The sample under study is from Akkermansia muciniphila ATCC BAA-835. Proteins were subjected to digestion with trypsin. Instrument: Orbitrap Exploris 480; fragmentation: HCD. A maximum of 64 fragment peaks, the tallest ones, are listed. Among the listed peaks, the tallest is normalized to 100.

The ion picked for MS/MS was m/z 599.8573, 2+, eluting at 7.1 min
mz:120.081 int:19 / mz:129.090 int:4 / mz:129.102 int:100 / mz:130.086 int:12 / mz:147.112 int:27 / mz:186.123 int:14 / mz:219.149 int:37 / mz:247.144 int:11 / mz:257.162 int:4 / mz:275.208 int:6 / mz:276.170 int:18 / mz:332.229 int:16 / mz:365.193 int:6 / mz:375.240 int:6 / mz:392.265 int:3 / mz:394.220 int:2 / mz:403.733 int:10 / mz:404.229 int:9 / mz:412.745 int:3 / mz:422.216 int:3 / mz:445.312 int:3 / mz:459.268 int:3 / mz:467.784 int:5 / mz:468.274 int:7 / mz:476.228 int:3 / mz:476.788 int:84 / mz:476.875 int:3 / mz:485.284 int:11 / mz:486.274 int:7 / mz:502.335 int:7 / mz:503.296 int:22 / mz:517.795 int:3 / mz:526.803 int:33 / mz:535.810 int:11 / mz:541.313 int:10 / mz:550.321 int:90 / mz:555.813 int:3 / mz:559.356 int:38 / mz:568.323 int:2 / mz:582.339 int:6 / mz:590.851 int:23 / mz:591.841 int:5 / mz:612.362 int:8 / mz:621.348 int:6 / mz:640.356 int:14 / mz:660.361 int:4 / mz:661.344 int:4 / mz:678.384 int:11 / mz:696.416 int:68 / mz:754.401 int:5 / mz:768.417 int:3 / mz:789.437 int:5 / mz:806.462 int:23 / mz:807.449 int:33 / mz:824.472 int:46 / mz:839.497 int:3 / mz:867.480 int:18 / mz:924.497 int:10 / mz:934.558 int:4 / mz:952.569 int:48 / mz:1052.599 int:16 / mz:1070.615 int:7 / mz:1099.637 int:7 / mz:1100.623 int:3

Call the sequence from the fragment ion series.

The precursor appears at m/z 599.8573 with charge 2+; its neutral mass is 1197.700 Da.

Reading from the C-terminal end, the y series starts at water plus a proton (19.018):
y1 147.112: +128.094 = K
y2 275.208: +128.096 = K
y3 332.229: +57.021 = G
y4 445.312: +113.083 = L/I
y5 502.335: +57.023 = G
y6 559.356: +57.021 = G
y7 696.416: +137.060 = H
y8 824.472: +128.056 = Q
y9 952.569: +128.097 = K
y10 1099.637: +147.068 = F
Difference between MH+ and the last y ion: 99.07 = V

Reading from the N-terminal end, the b series starts at a proton (1.007):
b2 247.144: +246.137 = a gap, perhaps F + V
b3 375.240: +128.096 = K
b4 503.296: +128.056 = Q
b5 640.356: +137.060 = H
b 754.401: +114.045 = a mass that would fit N, or G + G
b 867.480: +113.079 = L/I
b 924.497: +57.017 = G
b 1052.599: +128.102 = K
Spacing between the final b ion and MH+ minus water: 128.10 = K

VFKQHGGIGKK is the matched peptide, and its calculated mass is 1197.698 Da. Note that the steps do not separate L from I.

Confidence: secure
Assigned peaks: y1-H2O at 129.102 | y10 2+ at 550.321 | y9 2+ at 476.788 | y7 at 696.416 | y9 at 952.569 | y8 at 824.472 | y6 at 559.356 | a2 at 219.149 | b10 2+ at 526.803 | y8-NH3 at 807.449 | y1 at 147.112 | p-H2O 2+ at 590.851 | b4 at 503.296 | imm. F at 120.081 | b8 at 867.480 | FK internal at 276.170 | b10 at 1052.599 | y3 at 332.229 | GK internal at 186.123 | b5 at 640.356 | y1-NH3 at 130.086 | b2 at 247.144 | b4-H2O at 485.284 | b9 at 924.497 | y8-NH3 2+ at 404.229 | a5 at 612.362 | y5 at 502.335 | y9-NH3 2+ at 468.274 | b4-NH3 at 486.274 | y10 at 1099.637 | b3 at 375.240 | HGGI internal at 365.193 | y2 at 275.208 | b7 at 754.401 | KQ internal at 257.162 | y4 at 445.312 | b10-H2O 2+ at 517.795 | KQH internal at 394.220